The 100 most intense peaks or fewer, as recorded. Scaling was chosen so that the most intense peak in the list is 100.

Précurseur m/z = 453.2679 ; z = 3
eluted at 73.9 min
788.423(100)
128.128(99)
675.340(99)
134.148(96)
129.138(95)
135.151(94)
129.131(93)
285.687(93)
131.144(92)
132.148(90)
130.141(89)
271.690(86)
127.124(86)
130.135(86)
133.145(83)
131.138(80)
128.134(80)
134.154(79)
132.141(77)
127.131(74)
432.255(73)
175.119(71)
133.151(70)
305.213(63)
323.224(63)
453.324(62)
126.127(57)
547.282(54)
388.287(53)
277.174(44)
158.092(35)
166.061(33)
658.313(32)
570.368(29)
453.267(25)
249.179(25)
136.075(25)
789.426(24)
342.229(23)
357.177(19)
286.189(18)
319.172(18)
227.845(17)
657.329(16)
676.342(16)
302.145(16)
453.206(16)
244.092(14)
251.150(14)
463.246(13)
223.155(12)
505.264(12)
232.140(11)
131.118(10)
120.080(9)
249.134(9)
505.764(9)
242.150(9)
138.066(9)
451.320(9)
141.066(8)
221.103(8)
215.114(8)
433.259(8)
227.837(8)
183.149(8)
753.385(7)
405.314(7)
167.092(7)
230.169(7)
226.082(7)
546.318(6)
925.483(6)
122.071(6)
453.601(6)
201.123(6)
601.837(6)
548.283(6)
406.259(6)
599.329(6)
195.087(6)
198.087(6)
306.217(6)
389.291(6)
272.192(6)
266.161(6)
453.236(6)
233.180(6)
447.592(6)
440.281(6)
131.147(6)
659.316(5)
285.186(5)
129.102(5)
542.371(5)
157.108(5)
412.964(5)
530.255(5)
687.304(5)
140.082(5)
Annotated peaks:
175.119	y1
232.140	y2
319.172	y3
432.255	y4
547.282	y5
675.340	y6
788.423	y7
925.483	y8
463.246	y8²⁺
570.368	b2
285.687	b2²⁺
342.229	b3²⁺
406.259	b4²⁺
157.108	y1-H2O
158.092	y1-NH3
215.114	y2-NH3
302.145	y3-NH3
530.255	y5-NH3
657.329	y6-H2O
658.313	y6-NH3
277.174	b2-NH3²⁺
405.314	a1
542.371	a2
447.592	parent-NH3³⁺
453.267	parent³⁺
201.123	internal LS
223.155	internal HL-CO
242.150	internal LQ
244.092	internal QD
251.150	internal HL
357.177	internal LQD
305.213	tag ion
126.127	reporter
127.124	reporter
127.131	reporter
128.128	reporter
128.134	reporter
129.131	reporter
129.138	reporter
130.135	reporter
130.141	reporter
131.138	reporter
131.144	reporter
131.147	reporter
132.141	reporter
132.148	reporter
133.145	reporter
133.151	reporter
134.148	reporter
134.154	reporter
135.151	reporter
286.189	b2²⁺ M+1
306.217	tag ion M+1
433.259	y4 M+1
453.601	parent³⁺ M+1
548.283	y5 M+1
659.316	y6-NH3 M+1
676.342	y6 M+1
789.426	y7 M+1
Call: [+304.2071]-KHLQDLSGR
Assignment confidence: 70%
Could also be: K[+304.2071]HLQDLSGR (prob. 30%)
These differ only in where the modification sits.

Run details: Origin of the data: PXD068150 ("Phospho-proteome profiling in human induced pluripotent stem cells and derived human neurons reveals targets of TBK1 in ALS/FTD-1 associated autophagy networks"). Species of origin: Homo sapiens. Peptides were generated by digestion with trypsin. Fragmentation used: HCD.